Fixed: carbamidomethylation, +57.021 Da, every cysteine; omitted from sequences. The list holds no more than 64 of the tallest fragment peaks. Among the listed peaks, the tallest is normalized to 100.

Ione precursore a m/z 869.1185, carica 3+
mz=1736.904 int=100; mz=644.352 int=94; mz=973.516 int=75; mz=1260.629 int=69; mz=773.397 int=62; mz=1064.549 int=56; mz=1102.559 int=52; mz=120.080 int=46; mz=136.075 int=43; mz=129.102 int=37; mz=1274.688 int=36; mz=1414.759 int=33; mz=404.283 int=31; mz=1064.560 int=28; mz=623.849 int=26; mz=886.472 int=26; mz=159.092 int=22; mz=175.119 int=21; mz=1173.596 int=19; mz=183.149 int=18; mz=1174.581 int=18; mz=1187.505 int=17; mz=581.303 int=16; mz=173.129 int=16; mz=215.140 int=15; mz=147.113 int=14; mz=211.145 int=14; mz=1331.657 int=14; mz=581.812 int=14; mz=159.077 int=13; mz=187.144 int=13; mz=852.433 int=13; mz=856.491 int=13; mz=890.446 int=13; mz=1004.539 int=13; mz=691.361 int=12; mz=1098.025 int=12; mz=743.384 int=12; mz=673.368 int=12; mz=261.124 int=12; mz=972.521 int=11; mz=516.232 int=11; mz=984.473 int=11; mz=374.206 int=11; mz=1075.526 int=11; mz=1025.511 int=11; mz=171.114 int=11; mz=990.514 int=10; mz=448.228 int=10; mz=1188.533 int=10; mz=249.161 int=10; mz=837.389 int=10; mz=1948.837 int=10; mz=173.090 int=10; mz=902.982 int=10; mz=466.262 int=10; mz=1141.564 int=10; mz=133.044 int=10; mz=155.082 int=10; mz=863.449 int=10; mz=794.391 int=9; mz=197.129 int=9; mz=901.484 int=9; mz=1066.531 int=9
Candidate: YPLPGHLASAGPLASAESLEPVSWR
ID confidence: 99%
Formula: C119H181N31O35 | Theoretical neutral mass: 2604.3336 Da | Precursor error: +0.0 ppm | Matched intensity: 54% | Residues whose order the peaks leave open: Y1-P2, P4-G11, P21-V22, S23-W24
Identified fragments: imm(Y) at 136.075, internal-PG at 155.082, internal-AS at 159.077, imm(W) at 159.092, y1 at 175.119, internal-PL-CO at 183.149, internal-PV at 197.129, internal-PL at 211.145, b2 at 261.124, b3 at 374.206, y3 at 448.228, b12++ at 581.303, y5 at 644.352, b14++ at 673.368, b16-H2O++ at 743.384, y6 at 773.397, p-NH3+++ at 863.449, y7 at 886.472, y8 at 973.516, b11 at 1064.549, y9 at 1102.559, y10 at 1173.596, y11 at 1260.629, b13 at 1274.688, y12 at 1331.657, b15-H2O at 1414.759

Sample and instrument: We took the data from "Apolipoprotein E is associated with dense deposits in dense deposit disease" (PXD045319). Source species: Homo sapiens. The sample: material: laser-microdissected glomeruli (FFPE kidney biopsy). Cleaved with trypsin.